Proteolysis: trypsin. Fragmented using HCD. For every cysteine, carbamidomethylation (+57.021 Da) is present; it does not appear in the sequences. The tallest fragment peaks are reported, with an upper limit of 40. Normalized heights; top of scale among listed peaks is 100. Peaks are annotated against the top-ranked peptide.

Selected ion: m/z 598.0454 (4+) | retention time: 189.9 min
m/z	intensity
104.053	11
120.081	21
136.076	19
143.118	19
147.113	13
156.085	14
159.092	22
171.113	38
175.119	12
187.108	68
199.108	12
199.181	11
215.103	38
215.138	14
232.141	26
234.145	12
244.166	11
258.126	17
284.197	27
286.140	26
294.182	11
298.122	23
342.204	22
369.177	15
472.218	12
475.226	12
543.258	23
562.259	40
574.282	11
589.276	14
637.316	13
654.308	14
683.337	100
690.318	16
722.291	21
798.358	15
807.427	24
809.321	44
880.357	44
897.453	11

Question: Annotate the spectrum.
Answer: 175.12 (y1), 232.14 (y2), 475.23 (y4), 562.26 (y5), 722.29 (y6), 809.32 (y7), 880.36 (y8), 690.32 (y13(2+)), 215.10 (b2), 286.14 (b3), 472.22 (b4), 543.26 (b5), 897.45 (b9), 187.11 (a2), 143.12 (int. VA-CO), 171.11 (int. VA), 199.11 (int. PT), 215.14 (int. TI), 258.13 (int. AW), 284.20 (int. IGL), 159.09 (immonium W)

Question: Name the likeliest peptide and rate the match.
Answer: {"DVAWAPSIGLPTSTIASCSQDGR": 0.99}

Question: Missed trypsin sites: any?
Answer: Zero missed sites.

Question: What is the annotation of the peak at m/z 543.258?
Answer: Peak at m/z 543.258, assigned b5: the first 5 residues (DVAWA), charge 1+.